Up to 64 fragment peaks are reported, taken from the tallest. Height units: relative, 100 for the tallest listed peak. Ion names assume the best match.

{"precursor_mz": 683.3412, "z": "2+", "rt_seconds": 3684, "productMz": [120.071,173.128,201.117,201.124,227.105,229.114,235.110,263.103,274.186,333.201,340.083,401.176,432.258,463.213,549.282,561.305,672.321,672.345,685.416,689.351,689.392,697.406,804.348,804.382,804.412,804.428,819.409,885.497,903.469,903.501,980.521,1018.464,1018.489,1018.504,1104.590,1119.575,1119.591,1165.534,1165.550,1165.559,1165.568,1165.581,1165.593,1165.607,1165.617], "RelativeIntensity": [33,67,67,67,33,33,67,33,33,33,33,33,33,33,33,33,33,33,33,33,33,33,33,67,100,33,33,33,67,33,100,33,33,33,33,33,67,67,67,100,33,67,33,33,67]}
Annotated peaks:
432.26 → y4
561.31 → y5 +E
689.35 → y6 +Q
804.38 → y7 +D
903.47 → y8 +V
1018.49 → y9 +D
1165.55 → y10 +F
201.12 → b2 +TV
463.21 → b4 +FD
672.32 → y6-NH3
173.13 → a2
What it could be: {"TVFDVDQEVASR": "99%"}
Mods: none | Formula: C58H92N16O22 | Calculated monoisotopic mass: 1364.6572 Da | Explained intensity: 26% | Backbone bonds with an ion: 7 of 11 | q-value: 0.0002 | Source protein: oligopeptidase A (CHLRE_13g572900v5, A0A2K3CZT0) | Residues: 662-673 | Protein's organism: Chlamydomonas reinhardtii | Neutral mass: 1364.668 Da | Order not fixed by the main ion series: T1-V2, V9-R12

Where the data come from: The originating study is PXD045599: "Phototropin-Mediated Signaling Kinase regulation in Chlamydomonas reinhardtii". Organism of origin: Chlamydomonas reinhardtii. Proteins were cut into peptides with trypsin. Which instrument? TripleTOF 5600.